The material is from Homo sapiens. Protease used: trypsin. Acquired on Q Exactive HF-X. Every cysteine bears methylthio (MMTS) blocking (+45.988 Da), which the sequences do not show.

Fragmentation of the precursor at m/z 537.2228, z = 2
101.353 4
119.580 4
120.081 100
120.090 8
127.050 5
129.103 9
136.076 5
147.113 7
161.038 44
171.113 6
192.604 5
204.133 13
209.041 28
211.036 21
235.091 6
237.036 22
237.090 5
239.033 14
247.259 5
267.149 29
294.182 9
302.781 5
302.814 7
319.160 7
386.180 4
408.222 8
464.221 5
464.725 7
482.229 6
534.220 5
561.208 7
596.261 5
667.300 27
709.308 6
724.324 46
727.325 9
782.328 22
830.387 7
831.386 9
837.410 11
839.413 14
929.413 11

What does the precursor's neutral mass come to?
1072.431 Da, from (m/z − 1.00728) × 2.

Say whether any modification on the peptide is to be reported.
No, there is none to report.

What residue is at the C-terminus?
Lysine, symbol K.

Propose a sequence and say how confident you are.
1. SCLGGSDNFK, probability 99%

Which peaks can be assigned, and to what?
y1 +K: 147.113
y2 +F: 294.182
y3 +N: 408.222
y6 +GSD: 667.300
y7 +G: 724.324
y8 +L: 837.410
b2 +SC: 237.036
y1-H2O: 129.103
a2: 209.041
internal LG: 171.113
imm(F): 120.081